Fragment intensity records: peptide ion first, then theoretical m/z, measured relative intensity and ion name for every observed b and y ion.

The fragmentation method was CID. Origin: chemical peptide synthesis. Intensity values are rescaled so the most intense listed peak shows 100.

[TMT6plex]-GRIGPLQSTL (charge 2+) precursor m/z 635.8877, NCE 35
mass=233.15, h=7, ann=y2
mass=287.19, h=5, ann=b1
mass=320.18, h=2, ann=y3
mass=355.73, h=11, ann=b5++
mass=412.27, h=21, ann=b6++
mass=443.29, h=23, ann=b2
mass=448.24, h=6, ann=y4
mass=476.30, h=100, ann=b7++
mass=492.80, h=5, ann=y9++
mass=519.82, h=55, ann=b8++
mass=556.38, h=85, ann=b3
mass=561.32, h=36, ann=y5
mass=570.34, h=76, ann=b9++
mass=613.40, h=60, ann=b4
mass=658.38, h=8, ann=y6
mass=710.45, h=5, ann=b5
mass=715.40, h=7, ann=y7
mass=823.54, h=25, ann=b6
mass=828.48, h=7, ann=y8
mass=951.59, h=26, ann=b7
mass=984.58, h=4, ann=y9
mass=1038.63, h=10, ann=b8
mass=1139.67, h=2, ann=b9

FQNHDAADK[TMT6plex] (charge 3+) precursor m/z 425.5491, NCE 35
mass=246.15, h=14, ann=y2++
mass=264.12, h=2, ann=b4++
mass=276.13, h=10, ann=b2
mass=281.67, h=5, ann=y3++
mass=317.19, h=2, ann=y4++
mass=321.64, h=8, ann=b5++
mass=357.15, h=10, ann=b6++
mass=374.71, h=5, ann=y5++
mass=376.28, h=39, ann=y1
mass=390.18, h=6, ann=b3
mass=392.67, h=28, ann=b7++
mass=450.19, h=35, ann=b8++
mass=491.30, h=65, ann=y2
mass=500.26, h=100, ann=y7++
mass=527.24, h=3, ann=b4
mass=562.34, h=17, ann=y3
mass=564.29, h=10, ann=y8++
mass=633.38, h=3, ann=y4
mass=642.26, h=4, ann=b5
mass=713.30, h=5, ann=b6
mass=784.34, h=6, ann=b7

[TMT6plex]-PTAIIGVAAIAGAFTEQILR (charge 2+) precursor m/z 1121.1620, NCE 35
mass=401.29, h=2, ann=y3
mass=428.27, h=13, ann=b2
mass=499.31, h=52, ann=b3
mass=529.35, h=12, ann=y4
mass=553.30, h=2, ann=y10++
mass=609.85, h=2, ann=y11++
mass=612.39, h=72, ann=b4
mass=645.36, h=3, ann=y12++
mass=658.39, h=4, ann=y5
mass=725.48, h=54, ann=b5
mass=730.42, h=3, ann=y14++
mass=759.44, h=8, ann=y6
mass=782.50, h=66, ann=b6
mass=815.47, h=10, ann=y16++
mass=872.01, h=4, ann=y17++
mass=881.57, h=55, ann=b7
mass=906.50, h=38, ann=y7
mass=907.53, h=45, ann=y18++
mass=952.60, h=57, ann=b8
mass=958.05, h=9, ann=y19++
mass=977.54, h=16, ann=y8
mass=1023.64, h=47, ann=b9
mass=1034.56, h=67, ann=y9
mass=1105.60, h=57, ann=y10
mass=1136.72, h=19, ann=b10
mass=1207.76, h=33, ann=b11
mass=1218.68, h=34, ann=y11
mass=1264.78, h=10, ann=b12
mass=1289.72, h=51, ann=y12
mass=1335.82, h=9, ann=b13
mass=1360.76, h=92, ann=y13
mass=1459.83, h=21, ann=y14
mass=1482.89, h=4, ann=b14
mass=1516.85, h=100, ann=y15
mass=1583.94, h=1, ann=b15
mass=1629.93, h=40, ann=y16
mass=1712.98, h=1, ann=b16
mass=1743.02, h=18, ann=y17
mass=1814.05, h=6, ann=y18
mass=1841.04, h=1, ann=b17
mass=1954.12, h=2, ann=b18

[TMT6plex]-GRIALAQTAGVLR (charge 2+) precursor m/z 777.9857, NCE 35
mass=287.19, h=2, ann=b1
mass=288.20, h=5, ann=y2
mass=406.27, h=2, ann=b6++
mass=443.29, h=28, ann=b2
mass=444.29, h=12, ann=y4
mass=470.30, h=5, ann=b7++
mass=515.33, h=9, ann=y5
mass=520.82, h=12, ann=b8++
mass=556.38, h=14, ann=b3
mass=556.84, h=6, ann=y11++
mass=584.85, h=56, ann=b10++
mass=616.38, h=6, ann=y6
mass=627.41, h=5, ann=b4
mass=634.89, h=100, ann=y12++
mass=690.93, h=52, ann=b12++
mass=740.50, h=58, ann=b5
mass=744.44, h=31, ann=y7
mass=811.54, h=9, ann=b6
mass=815.47, h=14, ann=y8
mass=928.56, h=14, ann=y9
mass=939.59, h=14, ann=b7
mass=999.59, h=31, ann=y10
mass=1040.64, h=11, ann=b8
mass=1111.68, h=11, ann=b9
mass=1112.68, h=50, ann=y11
mass=1168.70, h=9, ann=b10
mass=1267.77, h=19, ann=b11
mass=1268.78, h=11, ann=y12
mass=1380.85, h=78, ann=b12

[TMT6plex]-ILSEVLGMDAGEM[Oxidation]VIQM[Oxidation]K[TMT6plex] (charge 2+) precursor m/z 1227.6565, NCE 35
mass=376.28, h=12, ann=y1
mass=456.34, h=12, ann=b2
mass=523.31, h=6, ann=y2
mass=543.37, h=12, ann=b3
mass=651.37, h=18, ann=y3
mass=672.41, h=35, ann=b4
mass=764.45, h=12, ann=y4
mass=771.48, h=59, ann=b5
mass=884.57, h=71, ann=b6
mass=941.59, h=35, ann=b7
mass=1072.63, h=35, ann=b8
mass=1139.60, h=18, ann=y7
mass=1187.65, h=100, ann=b9
mass=1196.62, h=41, ann=y8
mass=1258.69, h=29, ann=b10
mass=1267.66, h=35, ann=y9
mass=1315.71, h=6, ann=b11
mass=1382.69, h=24, ann=y10
mass=1444.76, h=12, ann=b12
mass=1513.73, h=12, ann=y11
mass=1570.75, h=35, ann=y12
mass=1591.79, h=6, ann=b13
mass=1683.83, h=18, ann=y13
mass=1782.90, h=12, ann=y14
mass=1803.94, h=24, ann=b15
mass=1932.00, h=12, ann=b16

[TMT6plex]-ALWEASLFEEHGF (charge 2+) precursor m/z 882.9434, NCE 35
mass=301.21, h=10, ann=b1
mass=360.17, h=20, ann=y3
mass=414.29, h=10, ann=b2
mass=489.21, h=5, ann=y4
mass=600.37, h=20, ann=b3
mass=618.25, h=5, ann=y5
mass=729.41, h=30, ann=b4
mass=765.32, h=10, ann=y6
mass=771.89, h=90, ann=b11++
mass=800.45, h=100, ann=b5
mass=887.48, h=20, ann=b6
mass=965.44, h=5, ann=y8
mass=1000.57, h=35, ann=b7
mass=1036.47, h=10, ann=y9
mass=1147.63, h=35, ann=b8
mass=1165.52, h=5, ann=y10
mass=1276.68, h=45, ann=b9
mass=1351.60, h=5, ann=y11
mass=1405.72, h=75, ann=b10